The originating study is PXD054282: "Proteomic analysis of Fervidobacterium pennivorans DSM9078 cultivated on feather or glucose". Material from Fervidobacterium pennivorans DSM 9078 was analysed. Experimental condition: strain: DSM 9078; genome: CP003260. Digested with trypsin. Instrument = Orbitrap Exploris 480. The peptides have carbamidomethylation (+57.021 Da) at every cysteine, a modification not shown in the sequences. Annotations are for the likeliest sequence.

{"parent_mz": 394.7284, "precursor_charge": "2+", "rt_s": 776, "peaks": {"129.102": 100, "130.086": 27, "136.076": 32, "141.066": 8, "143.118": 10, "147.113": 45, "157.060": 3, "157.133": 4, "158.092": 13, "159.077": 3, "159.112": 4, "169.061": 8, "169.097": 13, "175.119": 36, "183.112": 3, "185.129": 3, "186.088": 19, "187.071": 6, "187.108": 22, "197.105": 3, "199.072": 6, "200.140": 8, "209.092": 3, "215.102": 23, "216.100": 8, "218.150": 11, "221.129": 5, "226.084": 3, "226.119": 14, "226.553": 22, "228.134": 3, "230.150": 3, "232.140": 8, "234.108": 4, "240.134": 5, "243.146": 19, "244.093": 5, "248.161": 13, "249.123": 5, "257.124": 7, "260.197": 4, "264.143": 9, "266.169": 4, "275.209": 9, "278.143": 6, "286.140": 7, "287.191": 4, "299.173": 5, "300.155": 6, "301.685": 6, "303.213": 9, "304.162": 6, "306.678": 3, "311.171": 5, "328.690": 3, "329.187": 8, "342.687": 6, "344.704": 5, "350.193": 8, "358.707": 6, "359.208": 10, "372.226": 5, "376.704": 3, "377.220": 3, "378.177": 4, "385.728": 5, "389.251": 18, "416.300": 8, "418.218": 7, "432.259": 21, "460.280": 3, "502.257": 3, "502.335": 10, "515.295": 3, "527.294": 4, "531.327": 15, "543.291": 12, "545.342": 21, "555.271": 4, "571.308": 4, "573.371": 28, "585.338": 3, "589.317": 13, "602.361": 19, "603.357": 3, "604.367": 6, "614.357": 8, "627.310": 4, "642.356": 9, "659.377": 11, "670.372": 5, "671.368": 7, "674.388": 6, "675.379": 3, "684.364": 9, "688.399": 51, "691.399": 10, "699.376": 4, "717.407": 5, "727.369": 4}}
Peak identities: y1-H2O at 129.102; y1-NH3 at 130.086; y1 at 147.113; b2-NH3 at 183.112; b2 at 200.140; y2 at 218.150; b3-H2O at 311.171; b3 at 329.187; y6^2 at 359.208; precursor-H2O^2 at 385.728; y4 at 460.280; b5 at 571.308; y5 at 589.317; b6 at 642.356; y6 at 717.407
Peptide call: AKELEAK
Match confidence: high, 98%
Modifications: none; Molecular formula: C34H61N9O12; Mass error: -2.2 ppm; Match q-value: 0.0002; Source protein: Ribonuclease Y (rny, H9UDW2); Taxon: Fervidobacterium pennivorans; Residues the ladder does not order: L4-E5